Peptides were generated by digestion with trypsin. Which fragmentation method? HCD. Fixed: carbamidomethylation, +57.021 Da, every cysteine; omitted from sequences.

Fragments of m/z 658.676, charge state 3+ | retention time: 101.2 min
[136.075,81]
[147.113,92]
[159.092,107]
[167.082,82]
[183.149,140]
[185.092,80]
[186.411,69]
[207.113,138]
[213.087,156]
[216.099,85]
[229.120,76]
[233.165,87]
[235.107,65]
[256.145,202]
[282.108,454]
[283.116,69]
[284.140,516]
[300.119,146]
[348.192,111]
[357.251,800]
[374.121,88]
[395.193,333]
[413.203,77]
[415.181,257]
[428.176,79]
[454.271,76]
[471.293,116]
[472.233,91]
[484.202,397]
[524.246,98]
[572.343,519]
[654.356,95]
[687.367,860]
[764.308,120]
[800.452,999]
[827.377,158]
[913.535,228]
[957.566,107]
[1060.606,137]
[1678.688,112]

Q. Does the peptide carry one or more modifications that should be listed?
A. No modifications to list.

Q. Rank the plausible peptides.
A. DPSIPWMSFLLDTNPLK
Probability: 0.99

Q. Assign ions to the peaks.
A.
800.452: y7
687.367: y6
357.251: y3
572.343: y5
284.140: internal PW
282.108: b3-H2O
395.193: b4-H2O
415.181: internal PWM
913.535: y8
256.145: internal PW-CO
827.377: b7
213.087: b2
300.119: b3
207.113: internal SF-CO
1060.606: y9
471.293: y4
348.192: internal SFL
159.092: Imm-W
147.113: y1
216.099: internal TN
185.092: a2
428.176: internal DTNP
413.203: b4
229.120: internal LD
454.271: y4-NH3
235.107: internal SF

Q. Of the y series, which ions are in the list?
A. y1, y3, y4, y5, y6, y7, y8 and y9.

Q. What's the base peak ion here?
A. The ion at m/z 800.452 is y7, corresponding to the last 7 residues (LDTNPLK), charge 1+.

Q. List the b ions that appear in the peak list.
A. b2, b3, b4 and b7.

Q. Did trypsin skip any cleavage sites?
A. Missed sites: 0.